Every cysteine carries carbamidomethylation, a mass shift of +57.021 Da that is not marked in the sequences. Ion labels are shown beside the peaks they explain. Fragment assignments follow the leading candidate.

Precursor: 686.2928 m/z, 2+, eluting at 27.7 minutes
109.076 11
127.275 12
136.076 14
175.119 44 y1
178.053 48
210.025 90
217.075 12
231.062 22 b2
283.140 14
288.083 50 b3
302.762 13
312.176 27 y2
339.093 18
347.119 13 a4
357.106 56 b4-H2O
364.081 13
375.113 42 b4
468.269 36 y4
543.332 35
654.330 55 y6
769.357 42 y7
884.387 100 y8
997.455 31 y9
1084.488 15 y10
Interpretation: [+27.9949]-SDGSLDDGEGVHR
Estimated confidence: 90%
Also possible: none found
Chemical formula: C53H82N18O25; Backbone bonds with an ion: 9 of 12; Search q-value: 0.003; Stretches of unproven order: S1-D2, G8-E9, G10-V11

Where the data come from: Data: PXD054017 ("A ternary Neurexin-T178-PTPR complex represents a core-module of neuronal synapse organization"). Organisms in this study: Mus musculus and Rattus norvegicus. The sample: genotype: T178B knockdown (shRNA); treatment: affinity purification with anti-PTPRS; method: Q Exactive HF-X, HCD top25. Digestion enzyme: trypsin.